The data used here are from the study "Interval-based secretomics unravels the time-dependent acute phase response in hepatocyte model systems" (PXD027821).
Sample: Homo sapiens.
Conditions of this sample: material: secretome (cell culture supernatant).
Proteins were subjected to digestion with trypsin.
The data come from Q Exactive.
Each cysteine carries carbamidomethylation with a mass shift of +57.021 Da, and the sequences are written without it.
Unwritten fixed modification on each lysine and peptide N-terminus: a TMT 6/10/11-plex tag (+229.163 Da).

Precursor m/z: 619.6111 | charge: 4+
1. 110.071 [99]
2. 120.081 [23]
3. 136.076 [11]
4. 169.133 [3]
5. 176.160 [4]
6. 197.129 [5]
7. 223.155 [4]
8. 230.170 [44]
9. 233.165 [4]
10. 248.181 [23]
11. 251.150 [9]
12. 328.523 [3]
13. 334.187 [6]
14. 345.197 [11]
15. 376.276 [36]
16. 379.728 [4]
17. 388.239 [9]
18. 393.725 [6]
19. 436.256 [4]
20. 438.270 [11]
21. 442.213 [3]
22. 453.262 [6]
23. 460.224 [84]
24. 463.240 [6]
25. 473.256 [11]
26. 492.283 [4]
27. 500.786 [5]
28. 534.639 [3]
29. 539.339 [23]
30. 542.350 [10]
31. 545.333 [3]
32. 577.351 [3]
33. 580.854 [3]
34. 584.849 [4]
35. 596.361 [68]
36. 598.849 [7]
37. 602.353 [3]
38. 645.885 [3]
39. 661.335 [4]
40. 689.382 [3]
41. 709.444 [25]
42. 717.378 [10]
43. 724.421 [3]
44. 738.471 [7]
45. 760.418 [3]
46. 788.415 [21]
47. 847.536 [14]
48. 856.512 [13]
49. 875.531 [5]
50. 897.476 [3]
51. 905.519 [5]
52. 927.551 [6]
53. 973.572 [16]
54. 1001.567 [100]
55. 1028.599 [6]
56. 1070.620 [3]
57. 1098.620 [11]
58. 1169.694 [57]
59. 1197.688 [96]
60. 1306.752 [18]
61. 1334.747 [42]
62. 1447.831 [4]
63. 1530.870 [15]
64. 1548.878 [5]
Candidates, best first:
- DDPSKPVHLTAFLGYK | 99%
Chemical formula: C107[13C]12H186N23[15N]3O30; Theoretical neutral mass: 2474.4142 Da; Error: +0.4 ppm; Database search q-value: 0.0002; From protein: Large ribosomal subunit protein uL3 (RPL3, P39023); Protein positions: 35-50; Taxon: Homo sapiens; Precursor neutral mass: 2474.415 Da; Order taken from the database: P3-K5
Assigned peaks:
m/z 110.071: immonium H
m/z 120.081: immonium F
m/z 136.076: immonium Y
m/z 169.133: internal-PV-28
m/z 197.129: internal-PV
m/z 223.155: internal-HL-28
m/z 230.170: tag ion
m/z 251.150: internal-HL
m/z 334.187: internal-PVH
m/z 345.197: b1
m/z 376.276: y1
m/z 442.213: b2-18
m/z 460.224: b2
m/z 539.339: y2
m/z 542.350: internal-PSK
m/z 596.361: y3
m/z 709.444: y4
m/z 724.421: b9^2
m/z 738.471: internal-PSKPV
m/z 856.512: y5
m/z 875.531: internal-PSKPVH
m/z 927.551: y6
m/z 973.572: a5
m/z 1001.567: b5
m/z 1028.599: y7
m/z 1070.620: a6
m/z 1098.620: b6
m/z 1169.694: a7
m/z 1197.688: b7
m/z 1306.752: a8
m/z 1334.747: b8
m/z 1447.831: b9
m/z 1530.870: b10-18
m/z 1548.878: b10